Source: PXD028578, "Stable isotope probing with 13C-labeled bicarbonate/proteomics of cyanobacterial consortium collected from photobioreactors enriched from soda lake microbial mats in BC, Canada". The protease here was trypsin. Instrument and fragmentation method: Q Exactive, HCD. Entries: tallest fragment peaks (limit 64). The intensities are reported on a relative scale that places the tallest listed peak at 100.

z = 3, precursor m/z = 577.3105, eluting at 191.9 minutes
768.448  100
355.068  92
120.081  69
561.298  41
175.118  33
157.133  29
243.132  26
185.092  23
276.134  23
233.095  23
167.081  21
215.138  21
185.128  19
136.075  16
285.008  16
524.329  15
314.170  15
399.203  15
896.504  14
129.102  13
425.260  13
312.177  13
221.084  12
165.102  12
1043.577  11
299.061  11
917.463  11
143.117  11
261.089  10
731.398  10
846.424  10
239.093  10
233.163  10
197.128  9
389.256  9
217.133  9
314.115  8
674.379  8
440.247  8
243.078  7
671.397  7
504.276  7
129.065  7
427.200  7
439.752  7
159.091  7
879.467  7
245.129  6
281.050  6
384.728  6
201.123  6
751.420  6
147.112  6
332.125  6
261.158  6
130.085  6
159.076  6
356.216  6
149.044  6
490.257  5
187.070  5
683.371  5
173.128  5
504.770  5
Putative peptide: EMAIELFQPFVIHR (prob. 0.99)
Calculated monoisotopic mass: 1728.9021 Da
Share of listed intensity explained: 39%
Bond coverage: 10 of 13
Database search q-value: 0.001
Neutral mass: 1728.910 Da
Stretches of unproven order: E1-M2, I4-L6
Annotation:
ion	m/z
immonium F	120.081
y1+	175.118
a2+	233.095
b2-H2O+	243.078
b2+	261.089
y2+	312.177
b3-H2O+	314.115
internal AIE	314.170
b3+	332.125
internal IEL	356.216
y6++	384.728
y3+	425.260
b4-H2O+	427.200
y7-NH3++	440.247
y4+	524.329
y5+	671.397
y6-NH3+	751.420
y6+	768.448
y7+	896.504
y8+	1043.577